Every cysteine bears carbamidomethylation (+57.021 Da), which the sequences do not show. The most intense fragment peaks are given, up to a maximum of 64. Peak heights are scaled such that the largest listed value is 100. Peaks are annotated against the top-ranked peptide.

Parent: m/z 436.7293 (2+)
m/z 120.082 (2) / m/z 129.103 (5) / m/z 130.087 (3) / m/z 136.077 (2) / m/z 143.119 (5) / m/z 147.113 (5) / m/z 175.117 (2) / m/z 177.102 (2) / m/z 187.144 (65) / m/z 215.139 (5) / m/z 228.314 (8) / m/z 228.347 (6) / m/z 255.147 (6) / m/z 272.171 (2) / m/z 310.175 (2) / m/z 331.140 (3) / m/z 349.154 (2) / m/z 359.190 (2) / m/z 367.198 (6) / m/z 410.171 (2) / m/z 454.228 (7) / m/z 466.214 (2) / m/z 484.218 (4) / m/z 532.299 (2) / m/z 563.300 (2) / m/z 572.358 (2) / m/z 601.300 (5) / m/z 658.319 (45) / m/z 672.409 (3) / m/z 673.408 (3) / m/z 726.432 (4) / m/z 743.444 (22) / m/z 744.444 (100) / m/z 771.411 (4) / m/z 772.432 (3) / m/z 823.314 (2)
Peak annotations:
147.113  y1 +K
310.175  y2 +Y
367.198  y3 +G
454.228  y4 +S
601.300  y5 +F
658.319  y6 +G
771.411  y7 +L
215.139  b2 +TL
129.103  y1-H2O
130.087  y1-NH3
187.144  a2
349.154  internal-GFSG
120.082  imm F
136.077  imm Y
Possible peptides:
- TLGFSGYK: 99%
Elemental formula: C41H61N9O12; Calculated mass: 871.4440 Da; Intensity explained: 46%; Cleavages seen: 7 of 7; From protein: Oxidative stress defense protein (NCTC10529_00312, A0AAX2J1D6); Protein positions: 169-176; Protein's organism: Kingella kingae; Precursor neutral mass: 871.444 Da; Order not fixed by the main ion series: none

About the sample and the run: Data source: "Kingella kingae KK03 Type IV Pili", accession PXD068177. Source organism: Kingella kingae PYKK081. Experimental condition: strain: KK03; genotype: wild type; material: purified type IV pili; medium: chocolate agar. The protein sample was treated with trypsin for digestion. Acquisition was done on Orbitrap Exploris 480.